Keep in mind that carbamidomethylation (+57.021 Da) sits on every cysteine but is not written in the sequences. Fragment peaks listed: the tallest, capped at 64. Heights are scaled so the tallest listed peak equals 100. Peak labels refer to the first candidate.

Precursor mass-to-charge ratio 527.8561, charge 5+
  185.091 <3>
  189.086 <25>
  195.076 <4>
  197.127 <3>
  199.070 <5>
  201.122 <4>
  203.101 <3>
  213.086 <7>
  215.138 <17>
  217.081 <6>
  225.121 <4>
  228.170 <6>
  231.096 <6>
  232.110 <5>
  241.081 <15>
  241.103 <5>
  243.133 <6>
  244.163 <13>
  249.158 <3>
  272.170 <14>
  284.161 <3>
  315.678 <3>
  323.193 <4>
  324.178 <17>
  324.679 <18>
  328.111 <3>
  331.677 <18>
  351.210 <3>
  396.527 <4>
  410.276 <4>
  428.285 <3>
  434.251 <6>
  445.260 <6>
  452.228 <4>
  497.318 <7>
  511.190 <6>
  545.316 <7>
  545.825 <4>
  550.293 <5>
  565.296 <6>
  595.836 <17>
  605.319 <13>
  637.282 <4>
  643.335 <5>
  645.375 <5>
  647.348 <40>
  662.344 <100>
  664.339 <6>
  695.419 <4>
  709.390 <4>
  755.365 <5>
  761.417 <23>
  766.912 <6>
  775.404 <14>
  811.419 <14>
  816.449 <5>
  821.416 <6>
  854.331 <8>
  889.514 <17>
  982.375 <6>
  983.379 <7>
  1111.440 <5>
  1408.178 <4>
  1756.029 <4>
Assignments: {"434.251": "y3", "565.296": "y4", "662.344": "y5", "331.677": "y5^2", "761.417": "y6", "889.514": "y7", "445.260": "y7^2", "545.316": "y9^2", "595.836": "y10^2", "645.375": "y11^2", "766.912": "y13^2", "816.449": "y14^2", "217.081": "b2", "199.070": "b2-H2O", "328.111": "b3-H2O", "189.086": "a2", "185.091": "int. TT-H2O", "197.127": "int. VP", "201.122": "int. VT", "203.101": "int. TT", "213.086": "int. TE-H2O", "228.170": "int. VK", "231.096": "int. TE", "428.285": "int. TVKV"}
ID: DTEEEDFHVDQVTTVKVPMMKR isolated at M+1
Estimated confidence: 0.90
Modifications: none
Elemental formula: C112H180N30O39S2
Theoretical neutral mass: 2633.2465 Da
Protein: Alpha-1-antitrypsin (SERPINA1, P01009)
Position in protein: 226-247
Organism: Homo sapiens
Precursor neutral mass: 2634.244 Da (M+1 peak)
Residues the ladder does not order: D1-T2, E3-H8, D10-Q11, T14-V15, M20-R22

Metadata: Source organism: Homo sapiens. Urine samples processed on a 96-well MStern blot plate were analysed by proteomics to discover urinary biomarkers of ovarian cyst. Cleaved with trypsin. These are HCD spectra.